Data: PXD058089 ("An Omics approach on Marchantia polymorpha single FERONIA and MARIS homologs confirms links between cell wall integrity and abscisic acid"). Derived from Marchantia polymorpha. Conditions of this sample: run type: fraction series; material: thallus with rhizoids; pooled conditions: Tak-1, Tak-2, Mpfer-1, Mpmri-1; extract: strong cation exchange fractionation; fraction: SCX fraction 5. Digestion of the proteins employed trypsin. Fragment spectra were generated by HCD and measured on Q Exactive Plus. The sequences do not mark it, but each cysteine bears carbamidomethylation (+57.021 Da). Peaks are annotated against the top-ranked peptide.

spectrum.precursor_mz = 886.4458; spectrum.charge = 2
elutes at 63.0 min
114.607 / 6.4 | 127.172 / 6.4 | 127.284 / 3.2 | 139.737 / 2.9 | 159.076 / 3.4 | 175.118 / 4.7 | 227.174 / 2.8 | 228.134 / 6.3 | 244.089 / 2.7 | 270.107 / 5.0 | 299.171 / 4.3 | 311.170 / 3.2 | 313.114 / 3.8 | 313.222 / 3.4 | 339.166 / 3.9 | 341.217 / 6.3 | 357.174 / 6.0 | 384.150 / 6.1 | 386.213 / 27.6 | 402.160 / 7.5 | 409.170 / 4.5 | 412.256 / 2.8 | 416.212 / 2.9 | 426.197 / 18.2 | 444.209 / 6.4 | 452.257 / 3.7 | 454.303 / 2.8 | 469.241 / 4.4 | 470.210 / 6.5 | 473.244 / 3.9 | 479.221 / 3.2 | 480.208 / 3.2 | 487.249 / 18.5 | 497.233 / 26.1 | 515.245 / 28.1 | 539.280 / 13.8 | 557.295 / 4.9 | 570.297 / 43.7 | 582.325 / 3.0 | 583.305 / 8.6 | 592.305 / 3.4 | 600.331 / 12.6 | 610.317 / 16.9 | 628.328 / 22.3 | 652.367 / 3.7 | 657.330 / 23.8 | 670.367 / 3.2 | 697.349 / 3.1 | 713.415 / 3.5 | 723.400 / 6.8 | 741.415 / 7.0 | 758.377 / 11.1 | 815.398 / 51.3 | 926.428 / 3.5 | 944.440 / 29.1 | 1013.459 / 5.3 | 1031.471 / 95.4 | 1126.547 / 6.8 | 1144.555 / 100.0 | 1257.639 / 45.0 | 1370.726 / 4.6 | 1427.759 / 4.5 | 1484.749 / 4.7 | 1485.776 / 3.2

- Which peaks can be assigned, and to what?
    175.118 y1+
  386.213 y4+
  473.244 y5+
  570.297 y6+
  657.330 y7+
  758.377 y8+
  815.398 y9+
  944.440 y10+
  1031.471 y11+
  1144.555 y12+
  1257.639 y13+
  1370.726 y14+
  159.076 b2+
  402.160 b5+
  515.245 b6+
  628.328 b7+
  741.415 b8+
  926.428 y10-H2O+
  1013.459 y11-H2O+
  1126.547 y12-H2O+
  270.107 b3-H2O+
  384.150 b5-H2O+
  497.233 b6-H2O+
  610.317 b7-H2O+
  723.400 b8-H2O+
  487.249 a6+
  600.331 a7+
  713.415 a8+
  227.174 int LI
  228.134 int GGL
  339.166 int PSPG
  341.217 int GGLI
  357.174 int EGGL

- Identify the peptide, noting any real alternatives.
  1) ASEGGLILSEGTSPSPGGR [0.99]

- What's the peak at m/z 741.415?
  What appears at m/z 741.415 is b8+, namely the first 8 residues (ASEGGLIL), charge 1+.

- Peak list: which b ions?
  b2, b5, b6, b7 and b8.